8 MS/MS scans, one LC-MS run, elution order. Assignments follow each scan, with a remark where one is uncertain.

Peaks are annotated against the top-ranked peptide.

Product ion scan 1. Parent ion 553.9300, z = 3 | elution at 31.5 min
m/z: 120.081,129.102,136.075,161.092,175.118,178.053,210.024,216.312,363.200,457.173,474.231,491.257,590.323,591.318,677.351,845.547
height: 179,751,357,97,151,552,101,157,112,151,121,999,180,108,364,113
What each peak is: immonium Y = 136.075 | y1 = 175.118 | y3 = 363.200 | b4-H2O = 457.173 | y4-NH3 = 474.231 | y4 = 491.257 | y5 = 590.323 | y6 = 677.351
Peptide: EPTM(ox)YVGSTSVQTSR as its M+1 isotope - highly likely
Mods: oxidation on M4; Elemental formula: C68H111N19O27S; Matched intensity: 54%; Protein: Complement C1s subcomponent (C1S, P09871); Protein's organism: Homo sapiens

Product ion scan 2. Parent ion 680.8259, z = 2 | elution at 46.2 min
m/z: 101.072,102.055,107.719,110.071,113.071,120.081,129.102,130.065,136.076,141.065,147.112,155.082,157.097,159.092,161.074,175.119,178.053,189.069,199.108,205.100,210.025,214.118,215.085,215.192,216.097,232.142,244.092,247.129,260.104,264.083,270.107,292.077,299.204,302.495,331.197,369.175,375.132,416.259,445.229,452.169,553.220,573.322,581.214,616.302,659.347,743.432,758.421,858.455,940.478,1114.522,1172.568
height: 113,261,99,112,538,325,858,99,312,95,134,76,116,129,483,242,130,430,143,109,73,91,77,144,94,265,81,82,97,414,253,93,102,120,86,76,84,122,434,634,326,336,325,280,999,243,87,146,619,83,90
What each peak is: immonium Q = 101.072 | a2 = 161.074 | b2 = 189.069 | y2 = 247.129 | b3 = 260.104 | b4 = 375.132 | y4 = 445.229 | y5 = 573.322 | y7 = 743.432 | y8 = 858.455 | b11 = 1114.522 | y11 = 1172.568
Peptide: GMADQDGLKPTID - almost certain
Mods: none; Elemental formula: C56H93N15O22S; Precursor error: +2.4 ppm; Matched intensity: 22%; Protein: Inter-alpha-trypsin inhibitor heavy chain H1 (ITIH1, P19827); Protein's organism: Homo sapiens

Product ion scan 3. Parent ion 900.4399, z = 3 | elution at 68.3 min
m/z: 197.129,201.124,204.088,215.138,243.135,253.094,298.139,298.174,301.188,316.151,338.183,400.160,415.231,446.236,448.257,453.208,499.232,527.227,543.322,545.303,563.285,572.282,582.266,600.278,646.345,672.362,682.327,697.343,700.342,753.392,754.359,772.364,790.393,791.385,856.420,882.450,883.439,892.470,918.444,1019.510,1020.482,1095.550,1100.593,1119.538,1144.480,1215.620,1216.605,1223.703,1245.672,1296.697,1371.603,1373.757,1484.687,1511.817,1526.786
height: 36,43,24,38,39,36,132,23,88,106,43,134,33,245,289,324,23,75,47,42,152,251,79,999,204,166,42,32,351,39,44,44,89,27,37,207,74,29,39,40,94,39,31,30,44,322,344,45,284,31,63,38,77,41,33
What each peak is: y4 = 446.236 | y5 = 545.303 | y7-H2O = 772.364 | y7 = 790.393 | b14(2+) = 791.385 | y8 = 918.444 | y9 = 1019.510 | b10 = 1144.480 | y11 = 1215.620 | b12 = 1371.603 | b13 = 1484.687
Peptide: EKFSDASYQ(deam)SINIPVTQNMVPSSR - more likely than not; else EKFSDASYQSIN(deam)IPVTQNMVPSSR - less likely

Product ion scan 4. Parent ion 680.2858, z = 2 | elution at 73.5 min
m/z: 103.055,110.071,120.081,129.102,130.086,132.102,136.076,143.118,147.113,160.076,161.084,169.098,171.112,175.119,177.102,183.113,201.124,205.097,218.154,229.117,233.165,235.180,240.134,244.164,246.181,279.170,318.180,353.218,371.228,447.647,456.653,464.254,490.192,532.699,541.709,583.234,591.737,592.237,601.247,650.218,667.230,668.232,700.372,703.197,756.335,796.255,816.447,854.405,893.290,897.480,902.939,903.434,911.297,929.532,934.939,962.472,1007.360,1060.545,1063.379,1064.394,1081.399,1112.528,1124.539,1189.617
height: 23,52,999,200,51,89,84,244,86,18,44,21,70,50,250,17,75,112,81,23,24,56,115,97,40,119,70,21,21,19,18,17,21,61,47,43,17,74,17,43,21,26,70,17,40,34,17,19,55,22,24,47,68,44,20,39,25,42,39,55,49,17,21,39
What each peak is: immonium F = 120.081 | y1 = 132.102 | internal LG-CO = 143.118 | internal LG = 171.112 | internal GF-CO = 177.102 | internal DL-CO = 201.124 | internal GF = 205.097 | internal DL = 229.117 | b2-H2O = 240.134 | y2 = 279.170 | y3-H2O = 318.180 | b3-H2O = 353.218 | b3 = 371.228 | b5 = 667.230 | b7-H2O = 893.290 | b7 = 911.297 | b8-NH3 = 1007.360 | b9-H2O = 1063.379 | b9 = 1081.399
Peptide: EKLQDEDLGFL with an iron(III) ion in place of three protons (+52.911 Da) (unlocalised) - highly likely
Protein: Complement factor B (CFB, P00751); Protein's organism: Homo sapiens

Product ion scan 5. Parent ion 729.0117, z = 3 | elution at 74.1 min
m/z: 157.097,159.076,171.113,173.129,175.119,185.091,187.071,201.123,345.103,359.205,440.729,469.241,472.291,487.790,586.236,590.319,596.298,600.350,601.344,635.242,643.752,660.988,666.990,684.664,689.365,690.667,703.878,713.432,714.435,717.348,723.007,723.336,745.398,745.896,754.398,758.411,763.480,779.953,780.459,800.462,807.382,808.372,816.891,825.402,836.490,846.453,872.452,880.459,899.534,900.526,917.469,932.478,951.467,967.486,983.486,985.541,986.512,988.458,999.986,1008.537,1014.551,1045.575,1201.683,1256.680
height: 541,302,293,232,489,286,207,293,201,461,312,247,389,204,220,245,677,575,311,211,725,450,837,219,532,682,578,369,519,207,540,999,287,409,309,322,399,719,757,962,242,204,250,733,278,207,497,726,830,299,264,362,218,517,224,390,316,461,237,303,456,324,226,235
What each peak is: a2 = 159.076 | y1 = 175.119 | b2 = 187.071 | y3 = 359.205 | y4 = 472.291 | b10(2+) = 586.236 | y5 = 600.350 | b11-NH3(2+) = 635.242 | b11(2+) = 643.752 | y17(3+) = 666.990 | y18(3+) = 690.667 | y6 = 713.432 | parent-H2O(3+) = 723.007 | parent-NH3(3+) = 723.336 | y7 = 800.462 | y14-NH3(2+) = 816.891 | y14(2+) = 825.402 | y8 = 899.534 | y16(2+) = 951.467 | y17(2+) = 999.986 | y9 = 1014.551
Peptide: DAPDHQELNLDVSLQLPSR with a calcium ion in place of two protons (+37.947 Da); the site is not settled - highly likely
Protein: Complement C3 (C3, P01024); Protein's organism: Homo sapiens

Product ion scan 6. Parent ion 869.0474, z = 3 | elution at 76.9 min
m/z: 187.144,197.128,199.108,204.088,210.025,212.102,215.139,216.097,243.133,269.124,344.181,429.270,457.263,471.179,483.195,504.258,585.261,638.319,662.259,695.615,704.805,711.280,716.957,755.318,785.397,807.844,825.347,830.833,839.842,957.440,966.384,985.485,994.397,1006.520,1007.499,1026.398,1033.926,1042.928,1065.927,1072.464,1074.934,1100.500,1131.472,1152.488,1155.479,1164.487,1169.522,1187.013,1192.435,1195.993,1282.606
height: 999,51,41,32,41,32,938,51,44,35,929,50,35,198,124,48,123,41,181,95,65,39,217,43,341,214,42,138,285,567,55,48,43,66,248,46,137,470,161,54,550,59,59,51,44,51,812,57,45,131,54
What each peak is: a2 = 187.144 | b2-H2O = 197.128 | internal PN = 212.102 | b2 = 215.139 | internal LE = 243.133 | internal PGN = 269.124 | b3 = 344.181 | a4 = 429.270 | b4 = 457.263 | y10(2+) = 585.261 | y5 = 638.319 | y6 = 785.397 | y8 = 957.440 | y18(2+) = 1026.398 | y19-CH4SO(2+) = 1042.928 | y19-H2O(2+) = 1065.927 | y9 = 1072.464 | y19(2+) = 1074.934 | y20(2+) = 1131.472 | y10-NH3 = 1152.488 | y10 = 1169.522 | y21(2+) = 1195.993 | y11 = 1282.606
Peptide: TLEIPGNSDPNM(ox)IPDGDFNSYVR, carrying a potassium ion in place of a proton (+37.956 Da) at an undetermined site - less likely; else TLEIP(ox)GNSDPNMIPDGDFNSYVR with a potassium ion in place of a proton (+37.956 Da); the site is not settled - less likely

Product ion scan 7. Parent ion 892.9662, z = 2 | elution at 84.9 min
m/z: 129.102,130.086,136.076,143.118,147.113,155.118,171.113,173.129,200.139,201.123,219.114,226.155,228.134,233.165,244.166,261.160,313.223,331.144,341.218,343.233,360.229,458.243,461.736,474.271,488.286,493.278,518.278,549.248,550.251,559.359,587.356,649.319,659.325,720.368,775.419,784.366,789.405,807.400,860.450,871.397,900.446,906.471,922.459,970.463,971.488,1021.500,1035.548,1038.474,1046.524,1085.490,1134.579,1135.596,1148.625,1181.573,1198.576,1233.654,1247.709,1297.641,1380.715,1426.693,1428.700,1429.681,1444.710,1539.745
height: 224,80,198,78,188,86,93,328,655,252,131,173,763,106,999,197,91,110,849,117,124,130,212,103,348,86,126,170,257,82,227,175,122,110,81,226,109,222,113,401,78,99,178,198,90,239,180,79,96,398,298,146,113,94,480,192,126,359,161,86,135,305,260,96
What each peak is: y1-H2O = 129.102 | y1-NH3 = 130.086 | y1 = 147.113 | a2 = 200.139 | b2 = 228.134 | internal LF-CO = 233.165 | internal LF = 261.160 | a3 = 313.223 | b3 = 341.218 | internal LFV = 360.229 | b4 = 488.286 | y4 = 493.278 | a5 = 559.359 | b5 = 587.356 | y12(2+) = 649.319 | y7-CH4SO = 720.368 | y7 = 784.366 | y8-CH4SO = 807.400 | y8 = 871.397 | y9-CH4SO = 906.471 | y9 = 970.463 | y10-CH4SO = 1021.500 | y10 = 1085.490 | y11-CH4SO = 1134.579 | y11 = 1198.576 | y12 = 1297.641 | y13-CH4SO = 1380.715 | y13-H2O = 1426.693 | y13 = 1444.710 | b14 = 1539.745
Peptide: NILFVIDVSGSM(ox)W(kyn)GVK - highly likely
Mods: oxidation on M12 and oxidation to kynurenine on W13; Elemental formula: C81H129N19O24S; Precursor error: -0.0 ppm; Matched intensity: 57%; Protein: Inter-alpha-trypsin inhibitor heavy chain H2 (ITIH2, P19823); Protein's organism: Homo sapiens

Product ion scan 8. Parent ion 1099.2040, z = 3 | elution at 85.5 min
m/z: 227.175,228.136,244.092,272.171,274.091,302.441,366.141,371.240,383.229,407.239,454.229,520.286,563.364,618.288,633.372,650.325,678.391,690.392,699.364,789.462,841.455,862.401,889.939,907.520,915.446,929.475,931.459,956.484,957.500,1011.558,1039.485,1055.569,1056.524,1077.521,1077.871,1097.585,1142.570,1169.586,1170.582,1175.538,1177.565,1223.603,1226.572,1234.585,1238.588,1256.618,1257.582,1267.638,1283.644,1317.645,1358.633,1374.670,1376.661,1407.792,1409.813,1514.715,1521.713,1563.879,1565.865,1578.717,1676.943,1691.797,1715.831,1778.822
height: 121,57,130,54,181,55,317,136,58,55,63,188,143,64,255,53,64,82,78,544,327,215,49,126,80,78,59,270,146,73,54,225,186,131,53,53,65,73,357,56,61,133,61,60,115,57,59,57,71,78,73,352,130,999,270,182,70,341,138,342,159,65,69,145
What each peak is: b4-H2O = 454.229 | y4 = 563.364 | y10-H2O(2+) = 650.325 | y5 = 678.391 | b6 = 699.364 | y6 = 841.455 | y15(2+) = 889.939 | y7 = 956.484 | b9-NH3 = 1039.485 | y8 = 1055.569 | b10 = 1169.586 | y9 = 1170.582 | y21(2+) = 1234.585 | b11-H2O = 1238.588 | b11 = 1256.618 | y10 = 1317.645 | y11 = 1374.670 | y13-CH4SO = 1514.715 | y12 = 1521.713 | y13 = 1578.717 | y14 = 1691.797 | y15 = 1778.822
Peptide: N(deam)VKENIQDNISLFSLGM(ox)GFDVDYDFLKR as its M+1 isotope - highly likely
Mods: deamidation on N1 and oxidation on M17; Elemental formula: C147H224N36O48S; Matched intensity: 34%; Protein: Inter-alpha-trypsin inhibitor heavy chain H2 (ITIH2, P19823); Protein's organism: Homo sapiens

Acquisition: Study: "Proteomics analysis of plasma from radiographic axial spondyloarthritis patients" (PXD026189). The sample was prepared from Homo sapiens. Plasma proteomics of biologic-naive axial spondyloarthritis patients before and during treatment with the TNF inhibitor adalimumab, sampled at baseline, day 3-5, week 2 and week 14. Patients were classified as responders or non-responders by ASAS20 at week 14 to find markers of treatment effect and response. Conditions of this sample: material: depleted plasma; time: baseline; treatment: none (pre-treatment); clinical group: axial spondyloarthritis, non-responder. Enzymatic digestion was performed using trypsin. Instrument used: Q Exactive HF.